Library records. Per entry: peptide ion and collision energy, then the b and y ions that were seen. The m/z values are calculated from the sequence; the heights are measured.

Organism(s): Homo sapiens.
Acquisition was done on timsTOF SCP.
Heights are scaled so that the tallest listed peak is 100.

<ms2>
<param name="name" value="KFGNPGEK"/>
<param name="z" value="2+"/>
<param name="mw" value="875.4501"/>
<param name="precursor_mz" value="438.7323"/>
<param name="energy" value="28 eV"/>
<MZ>276.171 430.230 447.235 544.273 601.294 601.309 730.352 748.362</MZ>
<height>13 91 44 47 79 31 68 100</height>
<label>"b2" "y4" "b4" "y5" "y6" "b6" "b7" "y7"</label>
</ms2>

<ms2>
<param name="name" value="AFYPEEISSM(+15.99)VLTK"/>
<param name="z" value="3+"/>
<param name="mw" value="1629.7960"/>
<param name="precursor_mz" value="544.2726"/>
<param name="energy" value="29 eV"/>
<MZ>361.245 382.176 625.321 694.380 737.314 781.412</MZ>
<height>22 62 100 60 33 86</height>
<label>"y3" "b3" "y11++" "y6" "b6" "y7"</label>
</ms2>

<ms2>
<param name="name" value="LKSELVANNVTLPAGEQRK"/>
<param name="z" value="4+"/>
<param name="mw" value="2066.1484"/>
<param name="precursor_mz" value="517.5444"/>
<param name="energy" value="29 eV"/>
<MZ>242.186 286.176 303.214 329.218 335.710 344.690 371.229 393.217 428.250 431.272 449.759 458.261 485.272 500.283 534.806 549.817 560.315 571.345 585.330 606.838 617.337 663.860 670.413 688.374 690.398 699.378 741.451 748.913 785.426 805.455 855.493 898.510 969.536 999.558 1068.605 1098.627 1169.652</MZ>
<height>8 7 5 7 10 12 6 100 12 13 28 8 9 34 6 17 3 23 6 5 14 5 19 33 4 9 7 7 76 4 11 5 6 13 7 5 3</height>
<label>"b2" "b5++" "y2" "b3" "b6++" "y6++" "b7++" "y7++" "b8++" "y3" "y8++" "b4" "b9++" "y9++" "b10++" "y10++" "y4" "b5" "b11++" "y11++" "y5" "y12++" "b6" "y6" "b13++" "y13++" "b7" "y14++" "y7" "y15++" "b8" "y8" "b9" "y9" "b10" "y10" "b11"</label>
</ms2>

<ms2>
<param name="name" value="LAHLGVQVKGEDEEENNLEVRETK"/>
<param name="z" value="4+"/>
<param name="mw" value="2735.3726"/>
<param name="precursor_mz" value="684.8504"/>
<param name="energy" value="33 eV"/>
<MZ>322.187 409.748 473.795 492.293 494.775 616.318 632.373 680.839 719.420 761.415 874.499 895.906</MZ>
<height>44 60 69 14 76 38 40 100 11 26 29 35</height>
<label>"b3" "b8++" "b9++" "b5" "y8++" "y10++" "y5" "y11++" "b7" "y6" "y7" "y15++"</label>
</ms2>

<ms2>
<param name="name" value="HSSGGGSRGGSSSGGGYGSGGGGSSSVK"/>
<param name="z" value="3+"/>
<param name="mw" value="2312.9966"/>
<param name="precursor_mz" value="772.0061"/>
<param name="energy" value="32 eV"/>
<MZ>246.181 312.130 333.213 339.674 368.185 369.152 411.701 420.245 426.173 440.212 483.195 507.277 521.744 550.254 551.237 564.299 570.227 578.765 579.748 607.276 608.258 621.320 650.792 678.342 694.308 718.301 735.363 737.824 766.335 794.845 822.395 879.417 1042.480 1084.453 1099.501 1156.523 1213.544 1300.576 1387.608</MZ>
<height>35 32 38 34 32 25 39 23 20 31 21 25 47 34 30 28 40 51 17 61 33 38 100 53 38 35 96 30 42 34 64 59 36 14 7 34 21 18 23</height>
<label>"y2" "b3" "y3" "y8++" "y9++" "b4" "y10++" "y4" "b5" "y11++" "b6" "y5" "y12++" "y13++" "b13++" "y6" "b7" "y14++" "b14++" "y15++" "b15++" "y7" "y16++" "y8" "y17++" "b17++" "y9" "y18++" "y19++" "y20++" "y10" "y11" "y12" "b27++" "y13" "y14" "y15" "y16" "y17"</label>
</ms2>

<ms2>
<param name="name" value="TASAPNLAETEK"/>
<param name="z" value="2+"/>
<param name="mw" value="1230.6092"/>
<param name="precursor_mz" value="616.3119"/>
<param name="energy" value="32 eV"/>
<MZ>260.124 331.161 377.203 428.214 506.246 577.283 655.341 690.367 804.410 901.463 972.500 1059.532</MZ>
<height>100 27 78 35 25 85 37 28 33 41 19 27</height>
<label>"b3" "b4" "y3" "b5" "y4" "y5" "b7" "y6" "y7" "y8" "y9" "y10"</label>
</ms2>

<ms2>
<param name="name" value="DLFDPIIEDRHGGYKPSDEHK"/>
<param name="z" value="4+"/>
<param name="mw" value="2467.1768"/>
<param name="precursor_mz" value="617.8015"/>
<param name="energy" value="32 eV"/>
<MZ>229.118 356.667 376.187 413.214 420.714 491.214 502.246 559.267 615.273 627.797 676.336 705.847 712.326 827.882 840.421 884.424 940.966 989.492 1047.006 1120.540</MZ>
<height>7 85 78 46 100 37 76 77 25 67 38 73 90 60 30 68 68 68 82 29</height>
<label>"b2" "y6++" "b3" "y3" "y7++" "b4" "y8++" "y10++" "y5" "y11++" "b11++" "y12++" "y6" "y14++" "y7" "y15++" "y16++" "y17++" "y18++" "y19++"</label>
</ms2>

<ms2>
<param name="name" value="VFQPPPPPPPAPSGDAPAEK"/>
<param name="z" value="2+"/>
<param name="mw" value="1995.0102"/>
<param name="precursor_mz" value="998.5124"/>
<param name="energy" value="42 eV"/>
<MZ>375.203 472.255 569.308 666.361 763.414 1136.558 1427.717 1524.769</MZ>
<height>100 61 55 32 92 68 69 36</height>
<label>"b3" "b4" "b5" "b6" "b7" "y12" "y15" "y16"</label>
</ms2>

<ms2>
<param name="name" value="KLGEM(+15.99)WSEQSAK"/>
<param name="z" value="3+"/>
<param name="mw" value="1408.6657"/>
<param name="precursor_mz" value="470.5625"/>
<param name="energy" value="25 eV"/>
<MZ>299.208 305.182 325.161 428.250 433.241 491.719 553.253 562.283 575.286 596.769 632.287 649.315 761.365 835.394 848.397 977.440</MZ>
<height>16 29 27 47 44 37 42 100 57 30 41 98 16 14 9 7</height>
<label>"b3" "y3" "y6++" "b4" "y4" "y8++" "b9++" "y5" "b5" "b10++" "b11++" "y6" "b6" "y7" "b7" "b8"</label>
</ms2>

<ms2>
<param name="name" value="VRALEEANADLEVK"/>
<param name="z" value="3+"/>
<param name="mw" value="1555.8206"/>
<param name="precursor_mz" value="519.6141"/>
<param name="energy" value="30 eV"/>
<MZ>246.181 349.695 375.224 385.214 440.298 442.235 488.308 569.341 603.335 674.372 698.383 729.383 769.420 788.415 859.452 883.463 954.500 988.495</MZ>
<height>61 98 64 55 54 36 50 92 89 53 100 47 27 39 38 25 47 64</height>
<label>"y2" "b6++" "y3" "b7++" "b4" "b8++" "y4" "b5" "y5" "y6" "b6" "y13++" "b7" "y7" "y8" "b8" "b9" "y9"</label>
</ms2>

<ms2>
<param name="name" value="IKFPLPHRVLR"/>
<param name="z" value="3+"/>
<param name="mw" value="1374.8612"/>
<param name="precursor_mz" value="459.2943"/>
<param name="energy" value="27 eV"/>
<MZ>387.271 389.246 389.255 445.788 486.307 494.314 495.306 567.848 599.392 631.896 777.484</MZ>
<height>25 31 32 37 15 99 28 100 3 36 49</height>
<label>"y3" "y6++" "b3" "y7++" "b4" "y8++" "b8++" "y9++" "b5" "y10++" "y6"</label>
</ms2>